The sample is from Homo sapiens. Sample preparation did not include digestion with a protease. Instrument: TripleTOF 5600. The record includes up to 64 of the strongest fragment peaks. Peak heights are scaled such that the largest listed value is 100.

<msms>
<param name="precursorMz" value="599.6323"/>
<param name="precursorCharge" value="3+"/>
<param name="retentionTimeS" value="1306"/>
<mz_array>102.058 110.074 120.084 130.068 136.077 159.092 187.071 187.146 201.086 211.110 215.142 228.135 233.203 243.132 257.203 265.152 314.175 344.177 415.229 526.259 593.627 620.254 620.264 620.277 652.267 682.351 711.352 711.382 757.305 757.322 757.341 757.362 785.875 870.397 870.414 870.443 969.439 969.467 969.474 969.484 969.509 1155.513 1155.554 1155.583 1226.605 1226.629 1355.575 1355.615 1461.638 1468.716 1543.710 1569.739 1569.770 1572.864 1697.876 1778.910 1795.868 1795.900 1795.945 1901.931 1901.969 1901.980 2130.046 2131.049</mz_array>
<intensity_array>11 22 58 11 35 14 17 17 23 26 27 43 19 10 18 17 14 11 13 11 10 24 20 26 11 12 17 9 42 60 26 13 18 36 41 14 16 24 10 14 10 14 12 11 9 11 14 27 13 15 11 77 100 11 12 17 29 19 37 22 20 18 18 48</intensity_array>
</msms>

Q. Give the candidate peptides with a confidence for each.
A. VQTLEAWVIHGGREDS (0.99)

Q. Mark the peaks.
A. 620.26 [y6] | 757.32 [y7] | 870.41 [y8] | 969.47 [y9] | 1155.55 [y10] | 1226.61 [y11] | 1468.72 [y13] | 1569.77 [y14] | 228.14 [b2] | 211.11 [b2-NH3] | 593.63 [parent-H2O^3+] | 110.07 [H immonium] | 159.09 [W immonium]

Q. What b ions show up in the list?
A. b2.

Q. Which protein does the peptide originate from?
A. ADP-ribosyl cyclase/cyclic ADP-ribose hydrolase 1 (CD38, P28907), residues 235 to 250.

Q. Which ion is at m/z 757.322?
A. What appears at m/z 757.322 is y7, namely the last 7 residues (HGGREDS), charge 1+.

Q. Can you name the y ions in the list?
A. y6, y7, y8, y9, y10, y11, y13 and y14.